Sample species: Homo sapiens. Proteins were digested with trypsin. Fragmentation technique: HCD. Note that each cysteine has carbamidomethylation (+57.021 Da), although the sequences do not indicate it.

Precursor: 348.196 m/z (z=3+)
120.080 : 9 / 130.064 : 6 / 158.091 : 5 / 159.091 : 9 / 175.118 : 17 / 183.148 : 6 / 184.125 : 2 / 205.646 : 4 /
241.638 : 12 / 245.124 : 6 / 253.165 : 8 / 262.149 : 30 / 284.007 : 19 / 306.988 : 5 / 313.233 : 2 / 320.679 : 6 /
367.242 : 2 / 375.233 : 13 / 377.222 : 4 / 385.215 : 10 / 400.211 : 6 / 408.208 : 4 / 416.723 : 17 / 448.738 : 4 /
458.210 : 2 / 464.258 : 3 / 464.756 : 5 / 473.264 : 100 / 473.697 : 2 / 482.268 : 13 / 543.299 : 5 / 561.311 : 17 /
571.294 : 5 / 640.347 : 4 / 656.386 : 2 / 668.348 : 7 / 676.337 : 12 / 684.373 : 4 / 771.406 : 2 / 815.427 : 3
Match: PLRDWLSR (99%)
Theoretical neutral mass: 1041.5720 Da
Share of listed intensity explained: 76%
Backbone bonds with an ion: 7 of 7
From protein: m7GpppN-mRNA hydrolase (DCP2, Q8IU60)
Position in protein: 234-241
Protein's organism: Homo sapiens
Measured neutral mass: 1041.566 Da
Residues the ladder does not order: none
Fragment annotation:
m/z 158.091: y1-NH3
m/z 159.091: imm. W
m/z 175.118: y1
m/z 183.148: a2
m/z 184.125: b3 2+
m/z 241.638: b4 2+
m/z 245.124: y2-NH3
m/z 262.149: y2
m/z 367.242: b3
m/z 375.233: y3
m/z 385.215: LRD internal
m/z 408.208: y6-NH3 2+
m/z 416.723: y6 2+
m/z 458.210: RDW internal
m/z 464.258: b4-H2O
m/z 473.264: y7 2+
m/z 482.268: b4
m/z 543.299: y4-H2O
m/z 561.311: y4
m/z 571.294: LRDW internal
m/z 668.348: b5
m/z 676.337: y5